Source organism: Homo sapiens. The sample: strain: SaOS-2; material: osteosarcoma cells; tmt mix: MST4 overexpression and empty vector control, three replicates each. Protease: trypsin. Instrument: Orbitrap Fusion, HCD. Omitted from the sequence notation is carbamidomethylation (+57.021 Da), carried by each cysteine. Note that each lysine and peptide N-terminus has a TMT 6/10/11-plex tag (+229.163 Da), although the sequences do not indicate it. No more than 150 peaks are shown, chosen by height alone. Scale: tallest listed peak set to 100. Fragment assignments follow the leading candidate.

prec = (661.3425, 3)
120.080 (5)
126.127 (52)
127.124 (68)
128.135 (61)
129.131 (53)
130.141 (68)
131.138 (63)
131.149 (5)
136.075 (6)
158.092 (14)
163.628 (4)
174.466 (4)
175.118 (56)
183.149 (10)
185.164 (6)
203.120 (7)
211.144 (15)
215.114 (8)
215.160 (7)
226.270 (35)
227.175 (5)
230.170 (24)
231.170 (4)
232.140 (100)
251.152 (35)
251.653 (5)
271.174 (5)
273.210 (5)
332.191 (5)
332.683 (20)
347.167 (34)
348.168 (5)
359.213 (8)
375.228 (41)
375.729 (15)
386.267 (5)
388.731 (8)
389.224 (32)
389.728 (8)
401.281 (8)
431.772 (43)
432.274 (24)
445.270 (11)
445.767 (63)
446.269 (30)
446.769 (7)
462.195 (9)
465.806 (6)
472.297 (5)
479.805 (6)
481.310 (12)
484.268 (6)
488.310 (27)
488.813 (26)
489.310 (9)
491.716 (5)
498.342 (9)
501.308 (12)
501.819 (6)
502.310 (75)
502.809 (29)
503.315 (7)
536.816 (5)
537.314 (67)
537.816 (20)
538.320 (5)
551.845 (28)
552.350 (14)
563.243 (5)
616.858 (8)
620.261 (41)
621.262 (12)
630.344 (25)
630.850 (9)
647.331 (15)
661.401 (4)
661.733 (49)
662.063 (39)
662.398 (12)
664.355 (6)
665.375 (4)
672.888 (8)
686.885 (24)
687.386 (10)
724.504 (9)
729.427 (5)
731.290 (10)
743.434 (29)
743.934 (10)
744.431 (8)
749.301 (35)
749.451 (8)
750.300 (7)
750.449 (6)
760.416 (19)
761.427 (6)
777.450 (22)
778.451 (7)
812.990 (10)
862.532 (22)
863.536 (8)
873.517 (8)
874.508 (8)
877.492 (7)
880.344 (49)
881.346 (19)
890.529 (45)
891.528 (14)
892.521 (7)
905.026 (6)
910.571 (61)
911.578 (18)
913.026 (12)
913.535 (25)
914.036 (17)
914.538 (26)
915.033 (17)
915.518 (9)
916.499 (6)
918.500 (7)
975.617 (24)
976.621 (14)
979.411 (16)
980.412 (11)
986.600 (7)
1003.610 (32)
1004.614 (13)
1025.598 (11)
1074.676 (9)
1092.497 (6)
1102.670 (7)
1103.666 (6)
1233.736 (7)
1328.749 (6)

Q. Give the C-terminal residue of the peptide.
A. R (arginine).

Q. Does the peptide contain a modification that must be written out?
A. No, nothing to report.

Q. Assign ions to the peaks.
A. 175.12 = y1, 232.14 = y2, 347.17 = y3, 462.20 = y4, 563.24 = y5, 620.26 = y6, 749.30 = y7, 880.34 = y8, 979.41 = y9, 1092.50 = y10, 386.27 = b1, 251.15 = b2²⁺, 664.36 = b3, 332.68 = b3²⁺, 777.45 = b4, 389.22 = b4²⁺, 890.53 = b5, 445.77 = b5²⁺, 1003.61 = b6, 502.31 = b6²⁺, 1102.67 = b7, 551.85 = b7²⁺, 1233.74 = b8, 158.09 = y1-NH3, 215.11 = y2-NH3, 731.29 = y7-H2O, 484.27 = b2-NH3, 647.33 = b3-NH3, 760.42 = b4-NH3, 672.89 = b9-H2O²⁺, 749.45 = a4, 862.53 = a5, 975.62 = a6, 227.18 = internal LL, 136.08 = immonium Y, 230.17 = intact tag, 126.13 = reporter ion, 127.12 = reporter ion, 128.14 = reporter ion, 129.13 = reporter ion, 130.14 = reporter ion, 131.14 = reporter ion, 131.15 = reporter ion, 251.65 = b2²⁺ 13C, 348.17 = y3 13C, 389.73 = b4²⁺ 13C, 446.27 = b5²⁺ 13C, 446.77 = b5²⁺ 13C2, 502.81 = b6²⁺ 13C, 552.35 = b7²⁺ 13C, 621.26 = y6 13C, 750.30 = y7 13C, 750.45 = a4 13C, 778.45 = b4 13C, 863.54 = a5 13C, 881.35 = y8 13C, 891.53 = b5 13C, 976.62 = a6 13C, 980.41 = y9 13C, 1004.61 = b6 13C, 1103.67 = b7 13C

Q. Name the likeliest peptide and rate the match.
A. RDYLLLVMEGTDDGR (prob. 99%)